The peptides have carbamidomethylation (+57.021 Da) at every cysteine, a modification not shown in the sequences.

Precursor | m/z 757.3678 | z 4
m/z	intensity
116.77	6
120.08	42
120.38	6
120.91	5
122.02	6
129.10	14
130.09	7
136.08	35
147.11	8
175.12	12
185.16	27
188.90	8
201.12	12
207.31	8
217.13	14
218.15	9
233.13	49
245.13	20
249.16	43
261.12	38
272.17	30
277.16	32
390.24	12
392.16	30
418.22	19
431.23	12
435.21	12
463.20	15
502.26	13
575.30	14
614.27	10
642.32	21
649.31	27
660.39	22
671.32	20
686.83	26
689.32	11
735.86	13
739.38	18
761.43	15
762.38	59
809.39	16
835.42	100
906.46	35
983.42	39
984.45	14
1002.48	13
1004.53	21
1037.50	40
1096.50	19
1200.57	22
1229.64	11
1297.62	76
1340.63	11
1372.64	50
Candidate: LYLPVHEQNYDPFIPYMAPYVEEAK (prob. 0.90)
Mods: none | Formula: C144H204N30O40S | Calculated mass: 3025.4572 Da | Error: -5.0 ppm | Share of listed intensity explained: 64% | Backbone bonds with an ion: 11 of 24 | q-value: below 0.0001 | Protein's organism: Toxoplasma gondii | Precursor neutral mass: 3025.442 Da | Stretches of unproven order: L1-Y2, P4-D11, P12-I14, P19-Y20, V21-E23
Fragment assignments: y7 at 835.42 | y11 at 1297.62 | b11 at 1372.64 | int(PY-CO) at 233.13 | a2 at 249.16 | imm F at 120.08 | y9 at 1037.50 | int(PY) at 261.12 | imm Y at 136.08 | y8 at 906.46 | b2 at 277.16 | int(PYM) at 392.16 | y11²⁺ at 649.31 | b11²⁺ at 686.83 | y10 at 1200.57 | int(PF) at 245.13 | y7²⁺ at 418.22 | int(PYMA) at 463.20 | y1-H2O at 129.10 | int(PF-CO) at 217.13 | y5 at 575.30 | b3 at 390.24 | int(APYV) at 431.23 | y2-NH3 at 201.12 | int(PYVEEA) at 689.32 | y2 at 218.15 | y1 at 147.11 | y1-NH3 at 130.09

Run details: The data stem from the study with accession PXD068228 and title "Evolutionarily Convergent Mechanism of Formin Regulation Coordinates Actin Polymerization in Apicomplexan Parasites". The biological source of the sample is Toxoplasma gondii ME49. Sample conditions: strain: ME49; extract: in-gel tryptic digest. Proteins were cut into peptides with trypsin. Tandem mass spectra were obtained on Orbitrap Eclipse.